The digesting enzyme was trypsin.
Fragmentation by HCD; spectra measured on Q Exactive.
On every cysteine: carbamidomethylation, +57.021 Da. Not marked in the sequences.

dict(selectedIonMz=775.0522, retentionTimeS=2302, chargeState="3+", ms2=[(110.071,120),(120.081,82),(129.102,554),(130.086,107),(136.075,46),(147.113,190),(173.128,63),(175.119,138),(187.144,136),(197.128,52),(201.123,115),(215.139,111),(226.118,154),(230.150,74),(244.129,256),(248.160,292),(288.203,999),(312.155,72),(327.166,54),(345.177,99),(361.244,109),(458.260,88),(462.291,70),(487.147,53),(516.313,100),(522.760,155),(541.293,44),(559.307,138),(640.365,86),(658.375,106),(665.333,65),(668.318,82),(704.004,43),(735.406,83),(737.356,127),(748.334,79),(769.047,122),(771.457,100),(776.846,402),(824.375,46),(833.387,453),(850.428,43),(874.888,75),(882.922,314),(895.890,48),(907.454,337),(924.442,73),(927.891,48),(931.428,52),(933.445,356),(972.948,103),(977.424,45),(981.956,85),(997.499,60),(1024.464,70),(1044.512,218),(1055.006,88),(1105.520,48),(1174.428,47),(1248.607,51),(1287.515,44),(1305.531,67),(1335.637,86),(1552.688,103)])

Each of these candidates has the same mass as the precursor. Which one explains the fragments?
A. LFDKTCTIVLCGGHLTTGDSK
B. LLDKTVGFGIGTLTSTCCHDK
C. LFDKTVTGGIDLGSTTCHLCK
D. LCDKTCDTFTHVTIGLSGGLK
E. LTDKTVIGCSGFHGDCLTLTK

E: LTDKTVIGCSGFHGDCLTLTK. Matched ions (b and y): 2 for A, 3 for B, 2 for C, 2 for D and 30 for E.

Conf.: 0.99
Fragment assignments:
110.071  immonium H
120.081  immonium F
129.102  y1-H2O
130.086  y1-NH3
147.113  y1
173.128  internal-TV-CO
187.144  a2
197.128  b2-H2O
201.123  internal-TV
215.139  b2
230.150  y2-H2O
244.129  internal-DK
248.160  y2
312.155  b3-H2O
327.166  internal-TDK-H2O
345.177  internal-TDK
361.244  y3
458.260  b4
462.291  y4
522.760  y9 2+
541.293  b5-H2O
559.307  b5
640.365  b6-H2O
658.375  b6
665.333  y18 3+
668.318  y12 2+
735.406  y6
737.356  b14 2+
748.334  y13 2+
769.047  precursor-H2O 3+
771.457  b7
776.846  y14 2+
824.375  y15-H2O 2+
833.387  y15 2+
850.428  y7
874.888  b16 2+
882.922  y16 2+
907.454  y8
924.442  y17-H2O 2+
931.428  b17 2+
933.445  y17 2+
972.948  b18-H2O 2+
981.956  b18 2+
997.499  y18 2+
1044.512  y9
1055.006  y19 2+
1105.520  y20 2+
1248.607  y11
1335.637  y12
1552.688  y14